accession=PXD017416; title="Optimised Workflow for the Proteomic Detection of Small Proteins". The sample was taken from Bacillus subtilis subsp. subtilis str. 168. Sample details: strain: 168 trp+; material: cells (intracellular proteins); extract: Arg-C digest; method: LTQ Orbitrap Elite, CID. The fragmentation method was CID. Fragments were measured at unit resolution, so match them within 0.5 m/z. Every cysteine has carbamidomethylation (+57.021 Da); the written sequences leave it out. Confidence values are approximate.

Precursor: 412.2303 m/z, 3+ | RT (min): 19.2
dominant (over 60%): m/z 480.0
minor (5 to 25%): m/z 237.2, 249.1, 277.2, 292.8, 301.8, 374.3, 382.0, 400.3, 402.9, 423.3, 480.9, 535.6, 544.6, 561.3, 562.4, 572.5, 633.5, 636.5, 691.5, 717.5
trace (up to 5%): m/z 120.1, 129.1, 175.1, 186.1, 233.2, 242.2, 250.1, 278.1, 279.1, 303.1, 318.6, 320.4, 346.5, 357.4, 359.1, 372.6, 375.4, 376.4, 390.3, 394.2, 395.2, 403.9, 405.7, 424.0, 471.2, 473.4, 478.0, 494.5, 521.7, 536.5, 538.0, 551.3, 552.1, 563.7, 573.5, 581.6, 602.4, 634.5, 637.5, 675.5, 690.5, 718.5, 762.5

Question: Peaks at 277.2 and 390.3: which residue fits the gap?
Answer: Measured gap 113.1 versus residue mass 113.1: a match to leucine or isoleucine (L/I).

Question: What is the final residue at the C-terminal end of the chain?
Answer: R (arginine).

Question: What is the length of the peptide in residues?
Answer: Peptide length = 10 residues.

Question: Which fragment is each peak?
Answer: y1 175.1; y2 303.1; y3 374.3; y4 473.4; y4 2+ 237.2; y5 602.4; y5 2+ 301.8; y6 717.5; y8 2+ 480.0; y9 2+ 544.6; b2 277.2; b3 390.3; b5 633.5; b6 762.5; y5-H2O 2+ 292.8; y9-H2O 2+ 535.6; a2 249.1; y3 iso1 375.4; b5 iso1 634.5; y6 iso1 718.5

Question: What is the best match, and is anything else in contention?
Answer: FEIKDEVAKR
Confidence: 0.99

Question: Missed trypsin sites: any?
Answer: Yes, 2; the enzyme did not cut after K4 and K9.

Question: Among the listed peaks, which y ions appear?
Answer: y1, y2, y3, y4, y5, y6, y8 and y9.

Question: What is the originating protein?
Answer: 3-isopropylmalate dehydratase large subunit (leuC, P80858), residues 72 to 81.